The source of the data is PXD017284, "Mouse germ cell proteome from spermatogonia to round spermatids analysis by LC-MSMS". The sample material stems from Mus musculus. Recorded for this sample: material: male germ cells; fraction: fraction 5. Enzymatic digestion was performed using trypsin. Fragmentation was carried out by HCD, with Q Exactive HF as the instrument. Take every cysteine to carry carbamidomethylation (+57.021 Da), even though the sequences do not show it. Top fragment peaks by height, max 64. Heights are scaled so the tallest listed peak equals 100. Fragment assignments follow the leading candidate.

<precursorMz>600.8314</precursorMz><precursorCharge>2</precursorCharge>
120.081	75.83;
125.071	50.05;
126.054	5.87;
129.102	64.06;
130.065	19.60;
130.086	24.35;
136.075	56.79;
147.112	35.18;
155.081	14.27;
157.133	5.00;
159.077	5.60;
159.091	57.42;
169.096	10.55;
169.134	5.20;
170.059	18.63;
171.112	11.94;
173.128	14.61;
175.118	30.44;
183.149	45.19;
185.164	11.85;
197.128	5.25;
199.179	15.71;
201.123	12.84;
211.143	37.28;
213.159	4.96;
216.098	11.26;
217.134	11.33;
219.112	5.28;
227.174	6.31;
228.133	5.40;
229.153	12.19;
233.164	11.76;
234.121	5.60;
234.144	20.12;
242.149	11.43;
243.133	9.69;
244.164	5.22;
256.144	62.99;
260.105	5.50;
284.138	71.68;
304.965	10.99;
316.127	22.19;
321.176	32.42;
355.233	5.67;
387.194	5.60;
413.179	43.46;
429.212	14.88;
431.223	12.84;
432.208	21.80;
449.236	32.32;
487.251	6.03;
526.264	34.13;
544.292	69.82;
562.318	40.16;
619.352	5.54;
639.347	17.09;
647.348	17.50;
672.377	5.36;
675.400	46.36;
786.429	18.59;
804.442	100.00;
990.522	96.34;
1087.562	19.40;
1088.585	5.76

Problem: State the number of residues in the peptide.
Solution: 10 residues in total.

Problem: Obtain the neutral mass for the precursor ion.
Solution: Subtract 1.00728 from the m/z and multiply the result by 2: 1199.648 Da.

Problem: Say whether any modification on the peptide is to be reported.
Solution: No, none.

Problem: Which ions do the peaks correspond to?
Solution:
  147.112 y1 +K
  234.144 y2 +S
  321.176 y3 +S
  449.236 y4 +Q
  562.318 y5 +L
  675.400 y6 +L
  804.442 y7 +E
  990.522 y8 +W
  544.292 y9 2+ +P
  211.143 b2 +IP
  526.264 b4 +WE
  639.347 b5 +L
  129.102 y1-H2O
  130.086 y1-NH3
  431.223 y4-H2O
  432.208 y4-NH3
  786.429 y7-H2O
  487.251 y8-NH3 2+
  183.149 a2
  199.179 internal LL-CO
  216.098 internal QS
  227.174 internal LL
  242.149 internal LQ
  243.133 internal EL
  256.144 internal PW-CO
  284.138 internal PW
  316.127 internal WE
  355.233 internal LLQ
  413.179 internal PWE
  429.212 internal WEL
  159.091 Imm-W

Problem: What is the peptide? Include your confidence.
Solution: IPWELLQSSK
How sure: 99%
Other candidates: none found